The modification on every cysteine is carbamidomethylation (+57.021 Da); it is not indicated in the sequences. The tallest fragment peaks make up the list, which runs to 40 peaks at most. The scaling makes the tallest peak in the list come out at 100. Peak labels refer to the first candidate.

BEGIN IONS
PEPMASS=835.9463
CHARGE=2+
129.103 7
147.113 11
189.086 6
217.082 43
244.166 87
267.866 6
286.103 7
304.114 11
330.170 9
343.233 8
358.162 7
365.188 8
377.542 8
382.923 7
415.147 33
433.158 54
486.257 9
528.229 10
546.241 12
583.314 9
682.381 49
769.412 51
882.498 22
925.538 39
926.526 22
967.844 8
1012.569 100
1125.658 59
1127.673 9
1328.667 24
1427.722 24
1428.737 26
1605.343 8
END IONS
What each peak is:
147.113,y1 +K
244.166,y2 +P
343.233,y3 +V
925.538,y8
1012.569,y9 +S
1125.658,y10 +I
217.082,b2 +SE
304.114,b3 +S
433.158,b4 +E
546.241,b5 +I
1328.667,b12
1427.722,b13 +V
129.103,y1-18
583.314,y5-18
286.103,b3-18
415.147,b4-18
528.229,b5-18
189.086,a2
358.162,EEV internal
486.257,VKEE internal
682.381,PVKEEV internal
1428.737,b13 isotope
What it could be:
  SESEIISPVKEEVPK (0.99)
Modified residues: none
Error: +0.4 ppm
Share of listed intensity explained: 80%
Bonds covered: 9 of 14
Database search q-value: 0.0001
Taxon: Trichoplusia ni

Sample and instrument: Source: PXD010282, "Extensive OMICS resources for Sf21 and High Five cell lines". Organisms in this study: Spodoptera frugiperda and Trichoplusia ni. The sample: strain: High Five; material: cells; extract: tryptic peptides, high pH reversed-phase prefractionated; method: MaxQuant Andromeda peak list, HCD FTMS. For digestion, trypsin was used. Fragment m/z values are singly charged equivalents where a charge could be assigned, and as recorded otherwise.